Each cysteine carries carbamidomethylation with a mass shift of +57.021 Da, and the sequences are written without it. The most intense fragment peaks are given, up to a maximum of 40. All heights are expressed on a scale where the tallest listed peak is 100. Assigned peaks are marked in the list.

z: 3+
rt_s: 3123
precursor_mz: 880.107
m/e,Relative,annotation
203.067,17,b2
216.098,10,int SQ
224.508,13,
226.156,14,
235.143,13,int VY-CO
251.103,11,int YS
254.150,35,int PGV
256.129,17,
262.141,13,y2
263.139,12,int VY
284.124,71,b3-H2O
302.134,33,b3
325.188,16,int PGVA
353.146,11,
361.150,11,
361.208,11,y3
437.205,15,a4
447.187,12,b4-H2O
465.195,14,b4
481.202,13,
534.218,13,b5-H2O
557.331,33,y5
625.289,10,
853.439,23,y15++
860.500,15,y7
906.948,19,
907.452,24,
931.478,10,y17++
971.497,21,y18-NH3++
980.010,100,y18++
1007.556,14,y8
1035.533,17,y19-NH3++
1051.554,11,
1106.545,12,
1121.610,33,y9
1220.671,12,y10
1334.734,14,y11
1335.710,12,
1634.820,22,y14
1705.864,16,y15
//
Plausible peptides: {"N(+0.98)SVYSQPGVAGNENVNFFRPVVDK": "98%"}
Modified residues: deamidation on N1
Explained intensity: 79%
Bond coverage: 15 of 23
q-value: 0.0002
Observed mass: 2637.299 Da
Order not fixed by the main ion series: N1-S2, S5-Q6, G8-V9, G11-E13, F18-R19, P20-V21, D23-K24

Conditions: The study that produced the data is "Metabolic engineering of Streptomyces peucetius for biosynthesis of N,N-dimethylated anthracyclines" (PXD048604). The biological material was derived from Streptomyces peucetius subsp. caesius. Enzymatic digestion was performed using trypsin. Instrument: Q Exactive HF (fragmentation by HCD).